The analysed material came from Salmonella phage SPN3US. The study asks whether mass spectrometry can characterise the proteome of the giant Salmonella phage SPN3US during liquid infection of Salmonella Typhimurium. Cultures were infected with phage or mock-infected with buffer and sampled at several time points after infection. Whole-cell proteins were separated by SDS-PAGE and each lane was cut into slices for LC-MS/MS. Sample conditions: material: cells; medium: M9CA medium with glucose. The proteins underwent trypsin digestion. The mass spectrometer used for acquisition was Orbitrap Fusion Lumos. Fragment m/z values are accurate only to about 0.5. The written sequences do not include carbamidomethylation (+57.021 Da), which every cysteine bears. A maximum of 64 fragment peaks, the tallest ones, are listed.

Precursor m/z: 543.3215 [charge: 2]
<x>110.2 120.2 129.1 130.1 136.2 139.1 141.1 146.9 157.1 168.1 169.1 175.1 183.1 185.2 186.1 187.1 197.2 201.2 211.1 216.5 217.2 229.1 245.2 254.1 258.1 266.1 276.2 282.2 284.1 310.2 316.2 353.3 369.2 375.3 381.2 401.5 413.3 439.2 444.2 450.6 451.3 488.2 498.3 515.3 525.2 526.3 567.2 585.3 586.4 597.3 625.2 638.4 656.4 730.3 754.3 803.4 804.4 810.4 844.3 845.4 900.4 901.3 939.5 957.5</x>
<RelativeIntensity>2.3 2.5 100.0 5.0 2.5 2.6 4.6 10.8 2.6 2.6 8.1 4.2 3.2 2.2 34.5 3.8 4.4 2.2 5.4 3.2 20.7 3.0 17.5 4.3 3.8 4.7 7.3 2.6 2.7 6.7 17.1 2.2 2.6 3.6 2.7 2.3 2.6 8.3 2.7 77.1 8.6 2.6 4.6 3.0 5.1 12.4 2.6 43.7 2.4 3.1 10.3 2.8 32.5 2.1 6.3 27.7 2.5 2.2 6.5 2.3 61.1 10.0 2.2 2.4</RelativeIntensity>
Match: GKPFAPLVEK
Certainty: 99%
Modifications: none
Elemental formula: C52H84N12O13
Calculated monoisotopic mass: 1084.6281 Da
Bond coverage: 8 of 9
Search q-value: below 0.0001
Order not fixed by the main ion series: G1-K2
Peak annotations: F immonium = 120.2, y1-H2O = 129.1, y1 = 146.9, b2-H2O = 168.1, b2-NH3 = 169.1, b2 = 186.1, y2-H2O = 258.1, b3-NH3 = 266.1, y2 = 276.2, y3 = 375.3, b4-NH3 = 413.3, y8++ = 450.6, y4 = 488.2, y5 = 585.3, y5 isotope = 586.4, y6-H2O = 638.4, y6 = 656.4, y7 = 803.4, y7 isotope = 804.4, b8 = 810.4, y8 = 900.4, y8 isotope = 901.3, b9 = 939.5